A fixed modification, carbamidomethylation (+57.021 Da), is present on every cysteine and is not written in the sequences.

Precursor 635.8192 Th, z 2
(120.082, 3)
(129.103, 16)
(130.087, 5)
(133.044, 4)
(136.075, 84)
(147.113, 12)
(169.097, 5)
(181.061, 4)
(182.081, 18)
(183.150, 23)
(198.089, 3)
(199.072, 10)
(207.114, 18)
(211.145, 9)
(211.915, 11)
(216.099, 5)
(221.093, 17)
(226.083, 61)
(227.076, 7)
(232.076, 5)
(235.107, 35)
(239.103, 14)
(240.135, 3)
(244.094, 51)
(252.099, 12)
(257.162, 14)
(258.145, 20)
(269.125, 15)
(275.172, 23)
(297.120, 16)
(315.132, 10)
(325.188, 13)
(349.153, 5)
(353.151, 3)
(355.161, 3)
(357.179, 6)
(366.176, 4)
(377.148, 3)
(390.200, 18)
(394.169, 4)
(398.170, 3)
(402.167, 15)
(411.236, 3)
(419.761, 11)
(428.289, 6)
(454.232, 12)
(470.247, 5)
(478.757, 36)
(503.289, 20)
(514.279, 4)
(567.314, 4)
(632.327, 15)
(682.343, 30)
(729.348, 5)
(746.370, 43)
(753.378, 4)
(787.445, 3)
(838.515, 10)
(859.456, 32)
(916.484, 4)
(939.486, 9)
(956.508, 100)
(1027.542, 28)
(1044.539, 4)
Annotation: [(129.103, "y1-H2O"), (130.087, "y1-NH3"), (147.113, "y1"), (169.097, "internal-AP"), (183.150, "internal-PL-CO"), (211.145, "internal-PL"), (216.099, "a2"), (226.083, "b2-H2O"), (244.094, "b2"), (257.162, "y2-H2O"), (258.145, "y2-NH3"), (275.172, "y2"), (297.120, "b3-H2O"), (315.132, "b3"), (325.188, "internal-PLN"), (357.179, "internal-LNE"), (390.200, "y3"), (394.169, "b4-H2O"), (454.232, "internal-PLNE"), (470.247, "y8-NH3 2+"), (478.757, "y8 2+"), (503.289, "y4"), (514.279, "y9 2+"), (567.314, "internal-PLNEL"), (632.327, "y5"), (682.343, "internal-PLNELD"), (729.348, "y6-NH3"), (746.370, "y6"), (859.456, "y7"), (939.486, "y8-NH3"), (956.508, "y8"), (1027.542, "y9")]
Top hit: ENAPLNELDQK [99%]
Modifications: none; Formula: C53H87N15O21; Precursor mass error: +3.0 ppm; Cleavages seen: 9 of 10; Organism: Brucella abortus; Measured neutral mass: 1269.624 Da

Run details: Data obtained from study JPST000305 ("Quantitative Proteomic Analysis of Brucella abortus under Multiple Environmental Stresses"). Sampled organism(s): Brucella abortus. Conditions of this sample: strain: 104-M; material: cells. Proteolytic enzyme: trypsin. For these measurements the instrument was Q Exactive.